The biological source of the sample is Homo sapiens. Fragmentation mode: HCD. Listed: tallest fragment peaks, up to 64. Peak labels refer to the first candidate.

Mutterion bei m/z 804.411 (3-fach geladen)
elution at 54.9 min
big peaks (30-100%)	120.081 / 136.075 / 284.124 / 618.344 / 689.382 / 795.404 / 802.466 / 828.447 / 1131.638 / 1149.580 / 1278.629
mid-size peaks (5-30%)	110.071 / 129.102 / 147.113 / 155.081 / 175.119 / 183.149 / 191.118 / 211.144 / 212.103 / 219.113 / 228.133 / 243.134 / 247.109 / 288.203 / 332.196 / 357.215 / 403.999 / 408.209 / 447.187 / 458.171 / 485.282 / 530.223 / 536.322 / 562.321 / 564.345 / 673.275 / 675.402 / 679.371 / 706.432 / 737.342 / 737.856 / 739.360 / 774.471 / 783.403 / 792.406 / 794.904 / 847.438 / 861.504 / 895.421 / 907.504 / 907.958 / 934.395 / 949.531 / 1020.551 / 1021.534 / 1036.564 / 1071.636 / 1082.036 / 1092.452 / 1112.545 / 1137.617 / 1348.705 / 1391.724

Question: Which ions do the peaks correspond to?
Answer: 120.081 (immonium F), 129.102 (y1-H2O), 136.075 (immonium Y), 147.113 (y1), 155.081 (int(PG)), 183.149 (int(IP-CO)), 211.144 (int(IP)), 284.124 (int(PGE)), 332.196 (int(FLA)), 357.215 (b3), 408.209 (y4), 447.187 (int(PGEY)), 618.344 (y6), 689.382 (y7), 783.403 (y15-H2O++), 792.406 (y15++), 802.466 (y8), 828.447 (b8), 949.531 (y9), 1036.564 (y10), 1137.617 (y11), 1149.580 (y22++)

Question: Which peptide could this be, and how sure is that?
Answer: LKDDGVSIPGEYTSFLAPISSSK (0.99)

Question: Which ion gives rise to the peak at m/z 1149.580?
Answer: m/z 1149.580, ion y22++, the last 22 residues (KDDGVSIPGEYTSFLAPISSSK), charge 2+.

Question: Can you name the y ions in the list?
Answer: y1, y4, y6, y7, y8, y9, y10, y11, y15 and y22.